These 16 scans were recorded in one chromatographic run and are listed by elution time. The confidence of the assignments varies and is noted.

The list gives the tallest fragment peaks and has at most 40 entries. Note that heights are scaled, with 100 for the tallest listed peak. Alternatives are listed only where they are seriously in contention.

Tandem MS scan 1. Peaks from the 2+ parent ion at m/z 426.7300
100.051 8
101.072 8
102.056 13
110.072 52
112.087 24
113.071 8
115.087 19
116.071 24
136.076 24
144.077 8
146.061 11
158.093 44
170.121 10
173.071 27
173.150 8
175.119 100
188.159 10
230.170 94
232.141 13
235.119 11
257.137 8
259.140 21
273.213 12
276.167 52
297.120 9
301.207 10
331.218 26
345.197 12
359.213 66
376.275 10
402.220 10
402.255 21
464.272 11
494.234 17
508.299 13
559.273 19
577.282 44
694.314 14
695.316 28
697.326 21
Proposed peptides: not identified

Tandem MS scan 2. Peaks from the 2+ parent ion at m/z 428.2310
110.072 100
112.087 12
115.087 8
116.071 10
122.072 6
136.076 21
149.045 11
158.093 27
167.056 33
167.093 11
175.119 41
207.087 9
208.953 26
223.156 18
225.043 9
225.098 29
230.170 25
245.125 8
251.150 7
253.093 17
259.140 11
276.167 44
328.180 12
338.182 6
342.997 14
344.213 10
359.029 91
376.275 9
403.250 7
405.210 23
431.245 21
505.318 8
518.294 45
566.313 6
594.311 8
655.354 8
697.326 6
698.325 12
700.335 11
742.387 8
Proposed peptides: none found

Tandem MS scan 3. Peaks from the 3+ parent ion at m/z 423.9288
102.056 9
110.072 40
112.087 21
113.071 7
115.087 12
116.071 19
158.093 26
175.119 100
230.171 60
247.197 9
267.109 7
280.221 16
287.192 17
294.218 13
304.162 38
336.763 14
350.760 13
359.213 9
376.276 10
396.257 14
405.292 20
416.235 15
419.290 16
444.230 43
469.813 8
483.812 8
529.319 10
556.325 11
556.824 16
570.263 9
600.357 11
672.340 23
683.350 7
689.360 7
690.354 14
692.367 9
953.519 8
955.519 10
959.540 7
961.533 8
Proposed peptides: no confident match

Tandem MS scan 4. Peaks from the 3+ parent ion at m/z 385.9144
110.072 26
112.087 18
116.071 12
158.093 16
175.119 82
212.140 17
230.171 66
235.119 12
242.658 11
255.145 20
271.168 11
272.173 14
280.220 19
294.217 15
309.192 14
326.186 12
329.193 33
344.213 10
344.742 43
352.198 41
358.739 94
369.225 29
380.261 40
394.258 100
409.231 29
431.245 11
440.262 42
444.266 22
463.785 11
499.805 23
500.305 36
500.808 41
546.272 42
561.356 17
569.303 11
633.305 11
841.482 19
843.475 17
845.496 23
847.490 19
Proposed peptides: unknown

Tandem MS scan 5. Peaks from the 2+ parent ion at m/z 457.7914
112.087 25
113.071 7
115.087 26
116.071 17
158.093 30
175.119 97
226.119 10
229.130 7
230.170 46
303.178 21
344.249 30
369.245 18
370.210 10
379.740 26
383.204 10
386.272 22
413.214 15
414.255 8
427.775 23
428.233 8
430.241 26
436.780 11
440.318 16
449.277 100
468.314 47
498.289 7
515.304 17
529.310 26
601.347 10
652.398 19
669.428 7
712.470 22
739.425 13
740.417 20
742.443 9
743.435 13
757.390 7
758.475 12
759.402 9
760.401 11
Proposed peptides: unknown

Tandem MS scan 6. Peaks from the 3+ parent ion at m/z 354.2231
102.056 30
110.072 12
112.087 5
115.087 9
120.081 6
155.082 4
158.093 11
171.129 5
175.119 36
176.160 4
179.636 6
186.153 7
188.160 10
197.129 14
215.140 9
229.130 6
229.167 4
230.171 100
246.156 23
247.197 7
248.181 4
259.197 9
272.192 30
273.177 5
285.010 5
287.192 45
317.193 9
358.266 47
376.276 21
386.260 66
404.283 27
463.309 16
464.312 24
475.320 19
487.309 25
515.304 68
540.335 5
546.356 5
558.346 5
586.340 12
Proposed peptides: not identified

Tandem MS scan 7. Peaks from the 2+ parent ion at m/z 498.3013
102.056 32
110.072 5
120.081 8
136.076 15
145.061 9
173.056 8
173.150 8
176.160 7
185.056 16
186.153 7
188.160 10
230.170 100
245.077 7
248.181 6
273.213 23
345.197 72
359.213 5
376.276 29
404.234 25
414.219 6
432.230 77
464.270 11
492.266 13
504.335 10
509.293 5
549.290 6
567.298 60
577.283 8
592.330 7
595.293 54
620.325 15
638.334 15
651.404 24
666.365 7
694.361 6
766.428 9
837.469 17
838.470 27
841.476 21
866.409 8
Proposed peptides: no peptide assigned

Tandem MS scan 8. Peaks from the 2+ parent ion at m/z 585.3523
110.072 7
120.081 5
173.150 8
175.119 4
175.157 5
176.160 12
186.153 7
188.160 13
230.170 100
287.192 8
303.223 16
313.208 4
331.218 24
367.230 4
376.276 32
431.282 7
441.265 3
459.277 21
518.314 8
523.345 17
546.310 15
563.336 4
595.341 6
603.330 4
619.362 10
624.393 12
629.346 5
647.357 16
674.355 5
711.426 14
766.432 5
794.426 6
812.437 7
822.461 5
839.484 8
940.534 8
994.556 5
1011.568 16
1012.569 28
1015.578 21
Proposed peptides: no confident match

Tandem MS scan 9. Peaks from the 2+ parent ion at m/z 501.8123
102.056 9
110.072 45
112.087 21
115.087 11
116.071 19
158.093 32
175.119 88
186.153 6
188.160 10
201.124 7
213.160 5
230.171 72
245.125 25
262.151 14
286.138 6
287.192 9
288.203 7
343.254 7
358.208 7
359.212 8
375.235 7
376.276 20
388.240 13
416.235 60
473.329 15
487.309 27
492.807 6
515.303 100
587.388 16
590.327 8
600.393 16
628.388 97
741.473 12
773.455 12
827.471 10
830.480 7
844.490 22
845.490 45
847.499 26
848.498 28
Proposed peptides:
1. [+229.1629]-GEVLISR	85%
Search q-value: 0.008
Order not fixed by the main ion series: none
Assigned peaks: 102.056 -> imm. E | 112.087 -> imm. R-NH3 | 158.093 -> y1-NH3 | 175.119 -> y1 | 201.124 -> internal-IS | 213.160 -> internal-VL | 230.171 -> whole tag | 245.125 -> y2-NH3 | 262.151 -> y2 | 287.192 -> b1 | 358.208 -> y3-NH3 | 375.235 -> y3 | 388.240 -> a2 | 416.235 -> b2 | 487.309 -> a3 | 492.807 -> precursor-H2O++ | 515.303 -> b3 | 587.388 -> y5 | 600.393 -> a4 | 628.388 -> b4 | 741.473 -> b5

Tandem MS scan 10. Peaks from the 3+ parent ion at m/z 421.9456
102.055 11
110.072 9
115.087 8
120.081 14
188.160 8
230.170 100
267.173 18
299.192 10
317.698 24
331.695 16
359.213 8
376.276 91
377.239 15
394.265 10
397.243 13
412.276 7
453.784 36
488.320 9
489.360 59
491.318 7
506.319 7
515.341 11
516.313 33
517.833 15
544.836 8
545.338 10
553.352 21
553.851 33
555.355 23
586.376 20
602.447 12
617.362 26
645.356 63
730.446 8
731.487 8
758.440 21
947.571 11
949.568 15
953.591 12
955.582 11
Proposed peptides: no confident match

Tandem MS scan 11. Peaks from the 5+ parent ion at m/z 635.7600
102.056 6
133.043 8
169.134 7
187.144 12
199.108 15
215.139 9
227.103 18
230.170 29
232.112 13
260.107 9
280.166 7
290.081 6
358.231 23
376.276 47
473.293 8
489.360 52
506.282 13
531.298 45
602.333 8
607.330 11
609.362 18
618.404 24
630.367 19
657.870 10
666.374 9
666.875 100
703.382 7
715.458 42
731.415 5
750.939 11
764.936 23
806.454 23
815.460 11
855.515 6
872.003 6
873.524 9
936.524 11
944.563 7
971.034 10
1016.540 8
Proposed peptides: unidentified

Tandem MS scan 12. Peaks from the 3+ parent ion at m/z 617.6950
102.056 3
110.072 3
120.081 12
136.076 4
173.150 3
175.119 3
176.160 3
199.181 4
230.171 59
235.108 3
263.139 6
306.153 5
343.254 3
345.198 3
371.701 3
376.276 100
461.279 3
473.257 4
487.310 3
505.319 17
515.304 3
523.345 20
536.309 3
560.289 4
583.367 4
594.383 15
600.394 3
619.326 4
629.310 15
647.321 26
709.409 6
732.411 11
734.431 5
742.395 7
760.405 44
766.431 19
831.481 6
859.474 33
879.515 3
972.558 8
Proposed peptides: not identified

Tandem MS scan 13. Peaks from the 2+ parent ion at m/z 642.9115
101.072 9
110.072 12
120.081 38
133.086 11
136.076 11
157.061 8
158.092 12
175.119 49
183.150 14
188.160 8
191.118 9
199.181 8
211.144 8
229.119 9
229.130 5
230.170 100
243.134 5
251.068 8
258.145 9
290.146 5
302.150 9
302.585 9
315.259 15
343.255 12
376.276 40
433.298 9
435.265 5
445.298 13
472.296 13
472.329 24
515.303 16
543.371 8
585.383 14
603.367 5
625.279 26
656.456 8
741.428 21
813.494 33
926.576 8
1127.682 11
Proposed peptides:
1. [+229.1629]-LELIDLLAR	85%
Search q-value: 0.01
Protein match: Protein furry homolog (Fry, E9Q8I9)
Residues: 623-631
Order not fixed by the main ion series: I4-D5, L7-A8
Assigned peaks: 158.092 -> y1-NH3 | 175.119 -> y1 | 229.130 -> y2-NH3 | 230.170 -> whole tag | 315.259 -> a1 | 343.255 -> b1 | 472.296 -> b2 | 472.329 -> y4 | 585.383 -> b3 | 813.494 -> b5 | 926.576 -> b6

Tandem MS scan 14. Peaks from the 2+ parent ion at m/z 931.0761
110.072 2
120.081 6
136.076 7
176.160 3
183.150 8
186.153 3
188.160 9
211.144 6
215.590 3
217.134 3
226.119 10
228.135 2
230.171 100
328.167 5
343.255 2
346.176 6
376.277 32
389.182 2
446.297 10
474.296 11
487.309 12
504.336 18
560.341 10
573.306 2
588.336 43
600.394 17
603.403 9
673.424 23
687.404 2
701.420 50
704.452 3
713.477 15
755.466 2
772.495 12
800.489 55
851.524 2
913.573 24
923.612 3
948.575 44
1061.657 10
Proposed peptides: unknown

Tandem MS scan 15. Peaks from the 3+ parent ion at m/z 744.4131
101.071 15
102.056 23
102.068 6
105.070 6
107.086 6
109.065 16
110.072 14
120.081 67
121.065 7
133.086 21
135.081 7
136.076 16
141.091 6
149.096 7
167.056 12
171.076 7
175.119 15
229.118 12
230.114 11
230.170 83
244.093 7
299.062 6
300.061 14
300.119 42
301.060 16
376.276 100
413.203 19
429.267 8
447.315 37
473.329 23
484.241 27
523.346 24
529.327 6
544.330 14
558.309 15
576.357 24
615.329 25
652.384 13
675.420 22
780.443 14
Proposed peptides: none found

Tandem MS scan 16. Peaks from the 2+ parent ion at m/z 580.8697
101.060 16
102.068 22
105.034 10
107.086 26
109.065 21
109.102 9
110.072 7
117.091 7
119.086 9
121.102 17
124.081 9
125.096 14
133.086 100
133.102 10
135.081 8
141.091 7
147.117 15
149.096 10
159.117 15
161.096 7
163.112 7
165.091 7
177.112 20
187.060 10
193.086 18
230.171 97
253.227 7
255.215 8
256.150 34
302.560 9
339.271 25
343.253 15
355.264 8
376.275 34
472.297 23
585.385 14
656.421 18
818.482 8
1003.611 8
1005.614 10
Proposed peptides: no peptide assigned

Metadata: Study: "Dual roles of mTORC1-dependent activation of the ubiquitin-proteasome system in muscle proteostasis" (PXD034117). Derived from Mus musculus. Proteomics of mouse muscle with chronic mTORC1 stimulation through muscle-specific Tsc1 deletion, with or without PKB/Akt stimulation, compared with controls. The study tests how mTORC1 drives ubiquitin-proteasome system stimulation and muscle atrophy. Recorded for this sample: material: skeletal muscle. The enzyme used for digestion was trypsin. The peptides were measured on Q Exactive HF.